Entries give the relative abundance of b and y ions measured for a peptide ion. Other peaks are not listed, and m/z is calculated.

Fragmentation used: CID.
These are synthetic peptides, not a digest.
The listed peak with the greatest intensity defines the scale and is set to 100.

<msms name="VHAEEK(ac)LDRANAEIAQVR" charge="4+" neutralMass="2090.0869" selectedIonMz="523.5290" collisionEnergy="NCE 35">
<mzs>237.135 274.187 293.687 358.208 368.685 393.727 402.246 425.227 435.890 459.569 473.283 502.583 509.286 540.278 564.318 586.367 596.309 606.643 618.994 621.831 639.666 653.331 678.373 688.849 715.410 736.362 753.371 809.913</mzs>
<intensities>6.00 5.00 13.00 2.00 6.00 1.00 21.00 5.00 3.00 7.00 50.00 35.01 1.00 13.00 17.00 30.00 3.00 3.00 1.00 4.00 3.00 12.00 5.00 24.00 2.00 1.00 100.00 20.00</intensities>
<assignment>"b2" "y2" "y5²⁺" "y6²⁺" "b6²⁺" "y7²⁺" "y3" "b7²⁺" "b11³⁺" "b12³⁺" "y4" "b13³⁺" "y13³⁺" "b14³⁺" "y10²⁺" "y5" "b10²⁺" "b16³⁺" "y16³⁺" "y11²⁺" "b17³⁺" "b11²⁺" "y12²⁺" "b12²⁺" "y6" "b6" "b13²⁺" "b14²⁺"</assignment>
</msms>

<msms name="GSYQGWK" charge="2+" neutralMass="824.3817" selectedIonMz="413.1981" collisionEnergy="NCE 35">
<mzs>145.061 147.113 308.124 333.192 341.171 384.687 390.214 436.183 493.204 518.272 679.283 681.336</mzs>
<intensities>15.22 15.22 6.52 19.57 100.00 21.74 67.38 15.22 6.52 45.65 23.91 80.42</intensities>
<assignment>"b2" "y1" "b3" "y2" "y5²⁺" "y6²⁺" "y3" "b4" "b5" "y4" "b6" "y5"</assignment>
</msms>

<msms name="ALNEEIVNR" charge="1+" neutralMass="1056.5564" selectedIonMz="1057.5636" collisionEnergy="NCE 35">
<mzs>388.230 428.214 501.314 557.257 630.357 670.341 759.400 769.409 873.442 883.452 986.527</mzs>
<intensities>7.00 7.00 83.98 32.01 100.00 25.00 17.00 10.00 18.99 4.00 8.00</intensities>
<assignment>"y3" "b4" "y4" "b5" "y5" "b6" "y6" "b7" "y7" "b8" "y8"</assignment>
</msms>

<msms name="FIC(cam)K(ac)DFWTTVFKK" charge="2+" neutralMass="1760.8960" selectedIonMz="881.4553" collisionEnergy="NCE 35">
<mzs>275.208 421.190 422.276 520.239 521.345 528.797 591.296 622.392 671.364 706.323 723.440 751.379 808.403 853.391 909.519 1039.471 1056.588 1140.518 1171.615 1241.566 1340.634 1341.720 1487.703 1501.751</mzs>
<intensities>2.00 10.00 12.00 2.00 7.00 1.00 4.00 16.00 4.00 9.00 21.00 100.00 13.00 13.00 20.00 6.00 34.01 7.00 39.99 1.00 4.00 22.00 2.00 15.00</intensities>
<assignment>"y2" "b3" "y3" "b7²⁺" "y4" "y8²⁺" "b4" "y5" "y10²⁺" "b5" "y6" "y11²⁺" "b12²⁺" "b6" "y7" "b7" "y8" "b8" "y9" "b9" "b10" "y10" "b11" "y11"</assignment>
</msms>

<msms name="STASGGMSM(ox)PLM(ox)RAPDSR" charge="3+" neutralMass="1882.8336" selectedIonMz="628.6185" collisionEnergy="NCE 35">
<mzs>189.087 260.124 262.151 273.138 347.156 351.188 404.178 424.706 461.199 474.231 481.248 529.774 545.268 592.240 603.292 646.808 670.294 679.272 701.369 705.812 712.328 740.839 754.339 769.350 811.852 812.866 826.307 848.404 855.368 898.908</mzs>
<intensities>2.00 2.00 22.00 1.00 6.00 3.00 4.00 5.00 3.00 3.00 2.00 23.00 4.00 15.00 26.00 49.00 3.00 5.00 2.00 8.00 24.00 47.00 3.00 89.01 24.00 100.00 5.00 75.98 4.00 2.00</intensities>
<assignment>"b2" "b3" "y2" "y5²⁺" "b4" "y6²⁺" "b5" "y7²⁺" "b6" "y4" "y8²⁺" "y9²⁺" "y5" "b7" "y10²⁺" "y11²⁺" "b13²⁺" "b8" "y6" "b14²⁺" "y12²⁺" "y13²⁺" "b15²⁺" "y14²⁺" "b16²⁺" "y15²⁺" "b9" "y7" "b17²⁺" "y17²⁺"</assignment>
</msms>

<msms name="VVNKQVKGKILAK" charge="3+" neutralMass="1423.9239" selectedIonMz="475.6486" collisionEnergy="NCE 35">
<mzs>147.113 199.144 218.150 313.187 315.221 331.234 379.268 398.756 427.266 428.803 441.282 444.318 491.314 492.832 547.856 556.879 569.341 572.413 604.398 613.901 629.434 639.916 663.435 668.409 757.529 796.504 856.598 984.656</mzs>
<intensities>3.57 9.52 2.38 1.19 3.57 2.38 2.38 1.19 3.57 2.38 2.38 3.57 4.76 2.38 3.57 5.95 3.57 1.19 34.52 100.00 19.04 27.39 26.20 9.52 4.76 1.19 2.38 2.38</intensities>
<assignment>"y1" "b2" "y2" "b3" "y6²⁺" "y3" "y7²⁺" "b7²⁺" "b8²⁺" "y8²⁺" "b4" "y4" "b9²⁺" "y9²⁺" "b10²⁺" "y10²⁺" "b5" "y5" "b11²⁺" "y11²⁺" "y6" "b12²⁺" "y12²⁺" "b6" "y7" "b7" "y8" "y9"</assignment>
</msms>

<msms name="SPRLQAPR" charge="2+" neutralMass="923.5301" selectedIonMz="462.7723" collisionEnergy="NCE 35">
<mzs>175.119 185.092 227.642 236.137 272.172 292.679 327.190 341.193 343.209 370.730 375.716 419.256 454.277 471.267 582.336 584.352 653.373 750.426</mzs>
<intensities>18.01 5.00 2.00 1.00 23.00 2.00 2.00 27.00 23.00 35.01 7.00 18.01 100.00 25.00 23.00 91.02 71.00 18.01</intensities>
<assignment>"y1" "b2" "b4²⁺" "y4²⁺" "y2" "y5²⁺" "b6²⁺" "b3" "y3" "y6²⁺" "b7²⁺" "y7²⁺" "b4" "y4" "b5" "y5" "b6" "b7"</assignment>
</msms>

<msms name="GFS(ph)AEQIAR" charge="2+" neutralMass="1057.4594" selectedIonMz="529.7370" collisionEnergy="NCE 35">
<mzs>175.119 205.097 244.153 246.156 308.674 344.193 359.240 372.096 427.692 443.133 487.299 501.226 572.175 616.341 687.378 700.234 813.318 854.377 884.355</mzs>
<intensities>70.02 24.00 14.00 72.02 4.00 2.00 60.99 29.00 18.99 9.00 100.00 89.01 31.01 73.00 48.00 9.00 28.00 64.99 18.99</intensities>
<assignment>"y1" "b2" "y4²⁺" "y2" "y5²⁺" "y6²⁺" "y3" "b3" "y7²⁺" "b4" "y4" "y8²⁺" "b5" "y5" "y6" "b6" "b7" "y7" "b8"</assignment>
</msms>

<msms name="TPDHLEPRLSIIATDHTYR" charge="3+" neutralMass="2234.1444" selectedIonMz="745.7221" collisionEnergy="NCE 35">
<mzs>288.648 314.135 338.182 396.685 432.204 439.230 451.194 473.741 488.746 530.283 564.278 573.799 576.289 588.804 630.341 645.346 686.883 691.316 693.320 722.401 723.397 771.923 772.925 792.363 830.439 836.444 863.401 892.986 898.968 946.474 949.492 961.516 976.485 1019.029 1031.024 1059.558 1089.569 1259.674 1289.685</mzs>
<intensities>2.00 2.00 2.00 1.00 3.00 2.00 3.00 3.00 3.00 3.00 7.00 5.00 39.99 1.00 9.00 1.00 9.00 6.00 23.00 11.00 7.00 100.00 13.00 10.00 26.00 24.00 13.00 36.01 1.00 2.00 1.00 37.01 8.00 17.00 3.00 1.00 2.00 2.00 1.00</intensities>
<assignment>"y4²⁺" "b3" "y2" "y6²⁺" "y7²⁺" "y3" "b4" "b8²⁺" "y8²⁺" "b9²⁺" "b5" "b10²⁺" "y4" "y10²⁺" "b11²⁺" "y11²⁺" "b12²⁺" "y5" "b6" "b13²⁺" "y12²⁺" "y13²⁺" "b14²⁺" "y6" "b15²⁺" "y14²⁺" "y7" "y15²⁺" "b16²⁺" "b8" "b17²⁺" "y16²⁺" "y8" "y17²⁺" "b18²⁺" "b9" "y9" "b11" "y11"</assignment>
</msms>

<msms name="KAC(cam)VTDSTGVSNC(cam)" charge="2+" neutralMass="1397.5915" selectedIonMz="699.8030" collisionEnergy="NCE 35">
<mzs>293.091 360.170 380.123 381.676 459.238 460.711 479.192 510.245 536.213 553.761 560.286 610.782 637.261 675.313 724.293 762.345 839.320 863.393 920.414 940.368 1019.483 1039.436 1106.515 1199.467 1220.558</mzs>
<intensities>9.00 2.00 35.01 4.00 11.00 3.00 3.00 5.00 10.00 2.00 8.00 4.00 9.00 13.00 8.00 9.00 7.00 17.00 7.00 13.00 100.00 3.00 21.00 2.00 18.99</intensities>
<assignment>"y2" "b3" "y3" "b7²⁺" "b4" "b9²⁺" "y4" "b10²⁺" "y5" "b11²⁺" "b5" "b12²⁺" "y6" "b6" "y7" "b7" "y8" "b8" "b9" "y9" "b10" "y10" "b11" "y11" "b12"</assignment>
</msms>

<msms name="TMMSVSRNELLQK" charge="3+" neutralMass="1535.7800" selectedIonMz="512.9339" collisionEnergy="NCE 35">
<mzs>233.095 364.136 494.283 501.340 543.817 587.333 652.853 718.373</mzs>
<intensities>8.00 1.00 4.00 3.00 2.00 12.00 100.00 4.00</intensities>
<assignment>"b2" "b3" "y8²⁺" "y4" "y9²⁺" "y10²⁺" "y11²⁺" "y12²⁺"</assignment>
</msms>

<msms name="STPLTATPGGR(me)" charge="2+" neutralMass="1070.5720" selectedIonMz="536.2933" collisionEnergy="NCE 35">
<mzs>399.224 400.230 442.253 500.271 501.278 571.309 572.315 672.356 673.363 883.452</mzs>
<intensities>3.00 11.00 100.00 4.00 11.00 4.00 8.00 5.00 8.00 3.00</intensities>
<assignment>"b4" "y4" "y9²⁺" "b5" "y5" "b6" "y6" "b7" "y7" "b10"</assignment>
</msms>

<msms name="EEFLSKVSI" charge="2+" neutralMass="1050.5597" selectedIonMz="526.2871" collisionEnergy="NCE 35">
<mzs>219.134 259.092 318.202 397.245 406.161 446.297 460.740 519.245 533.329 606.277 646.413 734.372 793.482 833.440 920.472</mzs>
<intensities>43.99 13.00 8.00 24.00 9.00 66.99 11.00 2.00 100.00 5.00 31.01 4.00 33.01 20.00 10.00</intensities>
<assignment>"y2" "b2" "y3" "y7²⁺" "b3" "y4" "b8²⁺" "b4" "y5" "b5" "y6" "b6" "y7" "b7" "b8"</assignment>
</msms>